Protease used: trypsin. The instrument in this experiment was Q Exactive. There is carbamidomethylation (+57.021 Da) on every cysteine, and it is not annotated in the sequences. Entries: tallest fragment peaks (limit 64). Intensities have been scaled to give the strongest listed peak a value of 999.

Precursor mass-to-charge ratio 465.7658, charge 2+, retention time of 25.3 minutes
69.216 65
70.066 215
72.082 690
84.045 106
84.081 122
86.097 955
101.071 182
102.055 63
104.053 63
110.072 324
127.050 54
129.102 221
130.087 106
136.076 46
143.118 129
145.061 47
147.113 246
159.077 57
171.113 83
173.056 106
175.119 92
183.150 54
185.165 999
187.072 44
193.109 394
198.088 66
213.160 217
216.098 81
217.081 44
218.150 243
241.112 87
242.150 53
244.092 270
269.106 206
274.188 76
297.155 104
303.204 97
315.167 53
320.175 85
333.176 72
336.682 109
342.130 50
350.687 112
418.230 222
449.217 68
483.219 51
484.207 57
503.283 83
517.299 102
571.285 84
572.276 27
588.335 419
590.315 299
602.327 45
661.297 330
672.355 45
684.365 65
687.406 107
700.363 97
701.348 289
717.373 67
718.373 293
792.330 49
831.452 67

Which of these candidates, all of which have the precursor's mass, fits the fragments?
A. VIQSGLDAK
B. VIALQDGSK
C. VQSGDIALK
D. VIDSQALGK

VIQSGLDAK, option A. The number of matched b and y ions is 8 for A, 4 for B, 3 for C and 4 for D.

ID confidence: 99%
Fragment matches: 72.082 is imm(V) | 84.045 is imm(Q-NH3) | 84.081 is imm(K-NH3) | 86.097 is imm(L/I) | 101.071 is imm(Q) | 127.050 is internal SG-H2O | 129.102 is y1-H2O | 130.087 is y1-NH3 | 143.118 is internal GL-CO | 145.061 is internal SG | 147.113 is y1 | 159.077 is internal DA-CO | 171.113 is internal GL | 185.165 is a2 | 187.072 is internal DA | 198.088 is internal QS-H2O | 213.160 is b2 | 216.098 is internal QS | 218.150 is y2 | 242.150 is internal IQ | 315.167 is y3-H2O | 333.176 is y3 | 350.687 is y7-H2O 2+ | 503.283 is y5 | 590.315 is y6 | 700.363 is y7-H2O | 701.348 is y7-NH3 | 718.373 is y7 | 831.452 is y8
Likely interfering peptide: GDAVAVDGVK/2 at m/z 465.75, with 173.056 is b2 | 244.092 is b3 | 303.204 is y3 | 418.230 is y4 | 517.299 is y5 | 588.335 is y6 | 687.406 is y7